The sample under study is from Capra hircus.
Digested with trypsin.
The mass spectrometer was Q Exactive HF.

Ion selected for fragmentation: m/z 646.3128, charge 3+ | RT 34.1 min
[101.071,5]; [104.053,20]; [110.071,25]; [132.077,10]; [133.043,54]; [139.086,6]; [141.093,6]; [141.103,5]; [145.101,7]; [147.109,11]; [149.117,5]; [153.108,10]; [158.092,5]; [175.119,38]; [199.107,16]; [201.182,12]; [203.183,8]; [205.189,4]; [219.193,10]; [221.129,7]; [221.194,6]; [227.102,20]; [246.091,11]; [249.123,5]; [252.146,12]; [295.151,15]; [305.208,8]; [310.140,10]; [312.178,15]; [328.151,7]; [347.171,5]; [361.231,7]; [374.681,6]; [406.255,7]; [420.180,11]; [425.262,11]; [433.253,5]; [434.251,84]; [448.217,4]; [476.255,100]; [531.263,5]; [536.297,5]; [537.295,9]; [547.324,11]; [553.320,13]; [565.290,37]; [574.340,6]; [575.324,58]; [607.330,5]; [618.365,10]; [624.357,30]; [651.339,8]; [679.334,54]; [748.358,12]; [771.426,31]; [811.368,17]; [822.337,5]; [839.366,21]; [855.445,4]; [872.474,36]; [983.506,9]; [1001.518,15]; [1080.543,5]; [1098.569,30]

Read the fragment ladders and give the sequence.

The neutral mass is 1935.917 Da for the 3+ precursor at m/z 646.3128.

From the C-terminus, the y series, with water plus one proton (19.018) as its origin:
y1 175.119: +156.101 = R
y2 312.178: +137.059 = H
y3 425.262: +113.084 = L/I
y4 553.320: +128.058 = Q
y5 624.357: +71.037 = A
y6 771.426: +147.069 = F
y7 872.474: +101.048 = T
y8 1001.518: +129.044 = E
y9 1098.569: +97.051 = P
Final y -> MH+: 838.35 = residues not identified by this step

The b-ion series, read from the N-terminus, with a start of 1.007 (one proton):
b1 434.251: +433.244 = E with the terminal +304.21
b2 565.290: +131.039 = M
b3 679.334: +114.044 = N
b4 839.366: +160.032 = C(+57.02)

It matches (itraq8)-EMNC(cam)PETFAQIHR, which is 1935.924 Da by calculation. Caveat: nothing in these steps tells L from I.

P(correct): 0.99
Interpreted peaks:
101.071 → immonium Q
104.053 → immonium M
110.071 → immonium H
133.043 → immonium C(cam)
158.092 → y(1)-NH3
175.119 → y(1)
199.107 → int. PE-CO
221.129 → int. TF-CO
227.102 → int. PE
246.091 → int. MN
249.123 → int. TF
295.151 → y(2)-NH3
310.140 → int. PET-H2O
312.178 → y(2)
328.151 → int. PET
347.171 → int. FAQ
425.262 → y(3)
434.251 → b(1)
448.217 → int. TFAQ
536.297 → y(4)-NH3
537.295 → a(2)
553.320 → y(4)
565.290 → b(2)
607.330 → y(5)-NH3
624.357 → y(5)
651.339 → a(3)
679.334 → b(3)
771.426 → y(6)
811.368 → a(4)
822.337 → b(4)-NH3
839.366 → b(4)
855.445 → y(7)-NH3
872.474 → y(7)
983.506 → y(8)-H2O
1001.518 → y(8)
1098.569 → y(9)